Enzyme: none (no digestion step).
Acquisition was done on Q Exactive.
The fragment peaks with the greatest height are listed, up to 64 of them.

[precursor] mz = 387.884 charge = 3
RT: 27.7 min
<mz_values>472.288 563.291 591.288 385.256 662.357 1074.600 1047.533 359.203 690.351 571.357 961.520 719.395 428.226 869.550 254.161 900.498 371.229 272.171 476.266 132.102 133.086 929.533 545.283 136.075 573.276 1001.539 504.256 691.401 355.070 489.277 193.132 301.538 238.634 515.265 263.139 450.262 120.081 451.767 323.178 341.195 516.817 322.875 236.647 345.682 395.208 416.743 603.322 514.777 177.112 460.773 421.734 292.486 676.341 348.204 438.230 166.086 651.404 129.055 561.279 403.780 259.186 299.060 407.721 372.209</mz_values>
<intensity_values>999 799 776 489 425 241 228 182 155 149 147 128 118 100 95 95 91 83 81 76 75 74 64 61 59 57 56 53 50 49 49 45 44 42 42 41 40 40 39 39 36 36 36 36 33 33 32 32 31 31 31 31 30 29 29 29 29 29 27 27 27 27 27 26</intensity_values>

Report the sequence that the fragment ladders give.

The precursor ion (m/z 387.884, charge 3+) has a neutral mass of 1160.630 Da.

Reading from the C-terminal end, the y series starts at water plus a proton (19.018):
y1 132.102: +113.084 = L/I
y3 385.256: +253.154 = maybe P + R; order not shown
y4 472.288: +87.032 = S
y5 571.357: +99.069 = V
y? 1074.600: +503.243 = a gap that this step does not resolve
MH+ - last y ion: 87.04 = S

b series, read from the N-terminus, beginning at a proton (1.007):
b? 341.195: +340.188 = a gap that this step does not resolve
b? 428.226: +87.031 = S
b? 591.288: +163.062 = Y
b? 690.351: +99.063 = V

From b 341.195, y 1074.600 and the neutral mass: 253.15 = maybe P + R; order not shown

Sequence with mass gaps: S[gap 253.15]SYVS[gap 253.154]L. Any L could be I.

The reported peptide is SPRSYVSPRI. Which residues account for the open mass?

PR accounts for the 253.15 gap (calc. 253.154).
PR accounts for the 253.154 gap (calc. 253.154).
Whole peptide: calculated 1160.630 Da, measured 1160.630.

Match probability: 0.99
Identified fragments: y1 (132.102); immonium Y (136.075); y3++ (193.132); y4++ (236.647); internal PR (254.161); internal YV (263.139); b3-H2O (323.178); b3 (341.195); b6++ (345.682); y6-NH3++ (359.203); y3 (385.256); b4 (428.226); y4 (472.288); y8++ (489.277); internal PRSY (504.256); a5 (563.291); y5 (571.357); b5-H2O (573.276); b5 (591.288); internal PRSYV (603.322); a6 (662.357); b6 (690.351); y9 (1074.600)